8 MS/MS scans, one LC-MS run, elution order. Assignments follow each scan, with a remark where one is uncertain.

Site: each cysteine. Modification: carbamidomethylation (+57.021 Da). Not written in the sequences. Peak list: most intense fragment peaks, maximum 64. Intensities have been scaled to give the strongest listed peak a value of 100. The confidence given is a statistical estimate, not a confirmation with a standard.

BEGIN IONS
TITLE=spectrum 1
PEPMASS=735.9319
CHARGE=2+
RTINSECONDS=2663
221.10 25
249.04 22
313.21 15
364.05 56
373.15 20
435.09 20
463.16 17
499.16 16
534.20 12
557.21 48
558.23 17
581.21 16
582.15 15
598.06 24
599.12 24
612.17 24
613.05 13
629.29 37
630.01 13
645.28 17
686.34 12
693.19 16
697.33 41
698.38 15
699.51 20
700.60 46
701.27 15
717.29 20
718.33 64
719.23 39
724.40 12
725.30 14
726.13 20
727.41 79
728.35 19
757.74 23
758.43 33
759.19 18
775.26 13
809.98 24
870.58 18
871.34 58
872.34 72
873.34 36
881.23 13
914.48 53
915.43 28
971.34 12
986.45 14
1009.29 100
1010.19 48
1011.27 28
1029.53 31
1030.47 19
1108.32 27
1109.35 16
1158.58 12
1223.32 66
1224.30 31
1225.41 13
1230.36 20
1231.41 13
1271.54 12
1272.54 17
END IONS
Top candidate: AKLEN(deam)GVLTVNLAK [98%]
Molecular formula: C65H115N17O21
Calculated monoisotopic mass: 1469.8453 Da
Precursor mass error: +2.7 ppm
Cleavages seen: 7 of 13
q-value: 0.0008
Order not shown by the fragments: G6-V7, T9-K14
Identified fragments: 313.21 b_3, 557.21 b_5, 558.23 b_5 isotope, 645.28 y_6, 700.60 y_13 2+, 758.43 y_7, 914.48 y_9, 915.43 y_9 isotope, 1029.53 y_10, 1030.47 y_10 isotope, 1158.58 y_11, 1271.54 y_12

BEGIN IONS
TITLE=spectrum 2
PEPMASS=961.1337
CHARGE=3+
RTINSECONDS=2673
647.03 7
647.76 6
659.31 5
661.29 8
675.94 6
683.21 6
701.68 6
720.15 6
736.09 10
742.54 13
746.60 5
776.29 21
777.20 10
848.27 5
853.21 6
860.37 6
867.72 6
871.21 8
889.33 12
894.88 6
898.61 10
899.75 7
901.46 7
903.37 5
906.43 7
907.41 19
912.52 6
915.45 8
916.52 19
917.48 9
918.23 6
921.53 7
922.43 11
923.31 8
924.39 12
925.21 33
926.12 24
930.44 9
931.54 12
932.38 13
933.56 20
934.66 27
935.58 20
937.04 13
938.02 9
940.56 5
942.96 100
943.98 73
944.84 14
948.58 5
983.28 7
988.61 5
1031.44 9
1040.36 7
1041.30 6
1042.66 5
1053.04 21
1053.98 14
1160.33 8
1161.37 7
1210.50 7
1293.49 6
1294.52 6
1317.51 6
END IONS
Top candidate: RYEIVN(deam)GVVEVEGAANETTKEEGEEK picked at isotope +1 [70%]
Identified fragments: 661.29 b_5, 720.15 y_6, 776.29 b_6, 777.20 b_6 isotope, 848.27 y_7, 925.21 y_17 2+, 932.38 b_8, 1031.44 b_9, 1053.04 y_20 2+, 1160.33 y_22 2+ or b_10, 1293.49 y_11, 1294.52 y_11 isotope

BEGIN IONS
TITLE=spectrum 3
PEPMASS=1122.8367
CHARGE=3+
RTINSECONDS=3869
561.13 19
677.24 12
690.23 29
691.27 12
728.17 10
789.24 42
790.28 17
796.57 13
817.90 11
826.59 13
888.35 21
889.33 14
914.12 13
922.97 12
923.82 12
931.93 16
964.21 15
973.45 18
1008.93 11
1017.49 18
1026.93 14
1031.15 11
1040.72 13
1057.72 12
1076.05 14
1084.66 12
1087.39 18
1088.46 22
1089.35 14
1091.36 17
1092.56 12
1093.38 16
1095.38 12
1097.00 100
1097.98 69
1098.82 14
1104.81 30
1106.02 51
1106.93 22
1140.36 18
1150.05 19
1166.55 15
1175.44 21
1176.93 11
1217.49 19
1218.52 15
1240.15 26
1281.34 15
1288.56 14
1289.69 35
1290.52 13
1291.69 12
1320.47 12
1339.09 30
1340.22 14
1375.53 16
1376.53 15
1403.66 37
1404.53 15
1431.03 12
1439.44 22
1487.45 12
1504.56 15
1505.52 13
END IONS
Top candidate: LN(deam)GENAQKDDSSESDATVESAEAEVVEASEVR [60%]; or LNGEN(deam)AQKDDSSESDATVESAEAEVVEASEVR [10%]
Identified fragments (best match): 561.13 y_5, 690.23 y_6, 691.27 y_6 isotope, 728.17 b_7, 789.24 y_7, 790.28 y_7 isotope, 888.35 y_8, 889.33 y_8 isotope, 922.97 b_18-H2O 2+ or y_26 3+, 931.93 b_18 2+, 1017.49 y_9, 1088.46 y_10, 1089.35 y_10 isotope, 1166.55 b_23-H2O 2+, 1175.44 b_23 2+, 1217.49 y_11, 1218.52 y_11 isotope, 1240.15 b_24 2+, 1288.56 y_12, 1289.69 b_25 2+, 1320.47 y_25 2+, 1339.09 b_26 2+, 1375.53 y_13, 1376.53 y_13 isotope, 1403.66 b_27 2+, 1504.56 y_14, 1505.52 y_14 isotope

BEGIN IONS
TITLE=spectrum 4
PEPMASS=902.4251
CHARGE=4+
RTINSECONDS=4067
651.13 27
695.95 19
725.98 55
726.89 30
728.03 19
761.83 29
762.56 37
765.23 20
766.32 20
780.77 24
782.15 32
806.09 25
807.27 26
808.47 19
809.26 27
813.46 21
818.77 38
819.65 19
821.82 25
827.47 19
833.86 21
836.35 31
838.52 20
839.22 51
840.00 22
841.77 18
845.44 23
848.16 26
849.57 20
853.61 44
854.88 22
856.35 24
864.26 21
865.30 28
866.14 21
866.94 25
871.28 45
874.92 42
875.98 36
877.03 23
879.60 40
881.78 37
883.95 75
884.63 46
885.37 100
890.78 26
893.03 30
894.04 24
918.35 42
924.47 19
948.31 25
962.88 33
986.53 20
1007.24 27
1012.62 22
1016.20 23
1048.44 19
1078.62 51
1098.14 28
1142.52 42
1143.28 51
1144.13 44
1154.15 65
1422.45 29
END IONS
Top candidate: unidentified

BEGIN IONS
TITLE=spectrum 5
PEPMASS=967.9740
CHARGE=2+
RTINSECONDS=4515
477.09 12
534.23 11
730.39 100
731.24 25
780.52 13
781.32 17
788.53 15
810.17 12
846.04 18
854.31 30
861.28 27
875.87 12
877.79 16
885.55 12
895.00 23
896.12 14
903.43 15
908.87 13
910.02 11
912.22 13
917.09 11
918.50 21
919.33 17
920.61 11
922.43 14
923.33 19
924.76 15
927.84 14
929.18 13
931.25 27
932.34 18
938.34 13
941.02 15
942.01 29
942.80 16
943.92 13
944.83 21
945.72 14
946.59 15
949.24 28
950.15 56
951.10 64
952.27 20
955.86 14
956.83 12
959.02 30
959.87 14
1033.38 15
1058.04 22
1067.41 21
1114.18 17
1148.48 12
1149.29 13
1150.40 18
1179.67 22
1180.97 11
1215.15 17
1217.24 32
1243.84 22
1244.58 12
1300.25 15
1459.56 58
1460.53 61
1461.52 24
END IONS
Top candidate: QVFTPN(deam)VDATNSWLWR [50%]
Identified fragments: 730.39 y_12 2+, 854.31 y_14 2+, 861.28 y_6, 959.02 precursor-H2O 2+, 1033.38 y_8, 1148.48 y_9, 1459.56 y_12, 1460.53 y_12 isotope

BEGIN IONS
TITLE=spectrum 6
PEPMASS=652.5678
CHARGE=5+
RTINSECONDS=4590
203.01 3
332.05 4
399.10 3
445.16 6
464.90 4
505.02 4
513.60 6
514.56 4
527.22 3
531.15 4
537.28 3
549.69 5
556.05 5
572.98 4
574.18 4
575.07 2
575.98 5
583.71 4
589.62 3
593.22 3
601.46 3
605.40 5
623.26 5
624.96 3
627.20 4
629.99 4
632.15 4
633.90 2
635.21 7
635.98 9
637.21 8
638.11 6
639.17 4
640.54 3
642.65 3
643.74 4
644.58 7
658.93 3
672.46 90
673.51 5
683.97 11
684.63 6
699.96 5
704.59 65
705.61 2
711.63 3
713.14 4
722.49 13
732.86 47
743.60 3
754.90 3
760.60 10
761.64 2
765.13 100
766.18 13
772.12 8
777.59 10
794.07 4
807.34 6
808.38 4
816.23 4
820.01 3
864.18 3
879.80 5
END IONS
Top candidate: SDELEPTRPAIPILLAVGAVHQHLIQN(deam)GLR [55%]; or SDELEPTRPAIPILLAVGAVHQ(deam)HLIQNGLR [5%]
Identified fragments (best match): 203.01 b_2, 332.05 b_3, 445.16 b_4, 574.18 b_5, 722.49 y_13 2+, 772.12 y_14 2+ or b_7

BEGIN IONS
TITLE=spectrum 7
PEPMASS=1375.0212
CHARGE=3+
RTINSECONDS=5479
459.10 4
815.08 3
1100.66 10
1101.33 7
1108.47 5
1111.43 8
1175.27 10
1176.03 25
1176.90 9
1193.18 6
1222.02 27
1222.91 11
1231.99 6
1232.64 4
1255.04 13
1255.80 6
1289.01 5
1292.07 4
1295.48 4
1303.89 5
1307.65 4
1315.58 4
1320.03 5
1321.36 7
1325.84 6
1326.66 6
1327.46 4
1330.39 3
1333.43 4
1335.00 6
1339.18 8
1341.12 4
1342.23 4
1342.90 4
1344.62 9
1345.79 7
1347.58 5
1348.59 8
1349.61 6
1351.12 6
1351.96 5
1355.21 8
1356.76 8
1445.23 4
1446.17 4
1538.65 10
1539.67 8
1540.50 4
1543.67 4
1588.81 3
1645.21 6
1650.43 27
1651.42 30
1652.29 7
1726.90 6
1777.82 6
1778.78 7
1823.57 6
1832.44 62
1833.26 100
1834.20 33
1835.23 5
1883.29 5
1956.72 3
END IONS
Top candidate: VIFVPDYNVSVAELLIPASELSQHISTAGM(ox)EASGTSN(deam)MK [30%]; or VIFVPDYNVSVAELLIPASELSQHISTAGM(ox)EASGTSNMK picked at isotope +1 [10%]; or VIFVPDYNVSVAELLIPASELSQ(deam)HISTAGM(ox)EASGTSNMK [10%]; or VIFVPDYNVSVAELLIPASELSQ(deam)HISTAGMEASGTSNM(ox)K [5%]
Identified fragments (best match): 1111.43 y_11-H2O, 1176.03 y_23 2+, 1232.64 y_24 2+, 1538.65 y_30 2+, 1645.21 y_32 2+, 1726.90 y_33 2+, 1833.26 y_35 2+

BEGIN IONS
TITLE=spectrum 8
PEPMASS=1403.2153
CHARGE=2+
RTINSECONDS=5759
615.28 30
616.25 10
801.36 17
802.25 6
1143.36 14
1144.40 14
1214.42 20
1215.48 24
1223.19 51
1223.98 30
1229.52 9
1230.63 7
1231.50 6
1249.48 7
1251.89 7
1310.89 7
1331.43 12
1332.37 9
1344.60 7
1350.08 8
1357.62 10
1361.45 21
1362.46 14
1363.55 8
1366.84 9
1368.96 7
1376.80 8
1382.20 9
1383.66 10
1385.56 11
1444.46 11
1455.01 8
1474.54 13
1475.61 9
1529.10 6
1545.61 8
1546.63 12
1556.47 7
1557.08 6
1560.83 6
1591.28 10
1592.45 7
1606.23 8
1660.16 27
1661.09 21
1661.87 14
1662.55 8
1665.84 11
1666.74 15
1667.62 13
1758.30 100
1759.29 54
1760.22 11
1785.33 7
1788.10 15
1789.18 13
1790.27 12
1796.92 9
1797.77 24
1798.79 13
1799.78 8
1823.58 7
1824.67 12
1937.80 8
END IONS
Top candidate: SSADPGLQILDYALFANDLPSEIVEK [85%]
Molecular formula: C126H197N29O43
Calculated monoisotopic mass: 2804.4120 Da
Precursor mass error: +1.4 ppm
Cleavages seen: 8 of 25
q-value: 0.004
Termini: one end was not made by the enzyme
Order not shown by the fragments: S1-D4, P5-L10, D11-Y12, N17-L19, P20-K26
Identified fragments: 801.36 y_7, 802.25 y_7 isotope, 1143.36 y_10, 1214.42 y_11, 1223.19 y_22 2+, 1331.43 b_13, 1332.37 b_13 isotope, 1344.60 y_12-NH3, 1361.45 y_12, 1362.46 y_12 isotope, 1444.46 b_14, 1474.54 y_13, 1475.61 y_13 isotope, 1545.61 y_14, 1662.55 b_16, 1823.58 y_16

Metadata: The proteins were cleaved with trypsin. MS/MS fragmentation: CID. Expect fragment mass errors of up to 0.5 m/z.